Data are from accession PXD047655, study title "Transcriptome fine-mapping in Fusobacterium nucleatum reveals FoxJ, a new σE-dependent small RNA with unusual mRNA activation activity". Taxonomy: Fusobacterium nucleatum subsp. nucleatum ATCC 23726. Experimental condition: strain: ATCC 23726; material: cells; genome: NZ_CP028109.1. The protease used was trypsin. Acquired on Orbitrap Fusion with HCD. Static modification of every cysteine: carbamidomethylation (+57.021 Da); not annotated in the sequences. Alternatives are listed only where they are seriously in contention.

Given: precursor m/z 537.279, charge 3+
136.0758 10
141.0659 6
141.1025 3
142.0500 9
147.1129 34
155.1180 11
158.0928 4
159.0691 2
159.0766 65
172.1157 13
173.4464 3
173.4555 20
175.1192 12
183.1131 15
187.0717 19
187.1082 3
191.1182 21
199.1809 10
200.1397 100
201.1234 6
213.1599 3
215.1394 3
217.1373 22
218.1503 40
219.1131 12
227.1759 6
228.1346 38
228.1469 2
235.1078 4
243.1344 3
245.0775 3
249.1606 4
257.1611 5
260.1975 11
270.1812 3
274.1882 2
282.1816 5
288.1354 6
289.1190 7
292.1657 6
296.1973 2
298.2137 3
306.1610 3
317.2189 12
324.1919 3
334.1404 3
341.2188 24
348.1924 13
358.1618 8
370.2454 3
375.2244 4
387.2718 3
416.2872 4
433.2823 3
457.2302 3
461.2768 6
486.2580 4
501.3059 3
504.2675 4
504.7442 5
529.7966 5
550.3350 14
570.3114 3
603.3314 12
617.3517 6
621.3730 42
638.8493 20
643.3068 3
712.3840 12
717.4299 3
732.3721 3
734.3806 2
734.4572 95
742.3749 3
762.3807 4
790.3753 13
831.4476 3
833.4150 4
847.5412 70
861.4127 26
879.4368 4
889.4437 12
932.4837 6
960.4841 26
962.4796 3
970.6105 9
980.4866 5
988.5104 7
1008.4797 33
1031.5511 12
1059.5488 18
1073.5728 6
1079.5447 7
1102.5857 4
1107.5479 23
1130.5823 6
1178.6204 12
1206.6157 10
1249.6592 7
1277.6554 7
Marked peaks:
ion	m/z
y1	147.1129
y2	218.1503
y3	317.2189
y4	416.2872
y9^2	529.7966
y10^2	603.3314
y11^2	638.8493
y12^2	712.3840
b2	187.0717
b3	334.1404
y2-H2O	200.1397
y2-NH3	201.1234
a2	159.0766
Sequence: N[Deamidated]AFAFLRDEEVVAK
How sure: high, 98%
Modified residues: deamidation on N1
Molecular formula: C73H112N18O23
Monoisotopic mass: 1608.8148 Da
Intensity explained: 27%
Cleavages seen: 8 of 13
From protein: Large ribosomal subunit protein bL17 (rplQ, Q8RE45)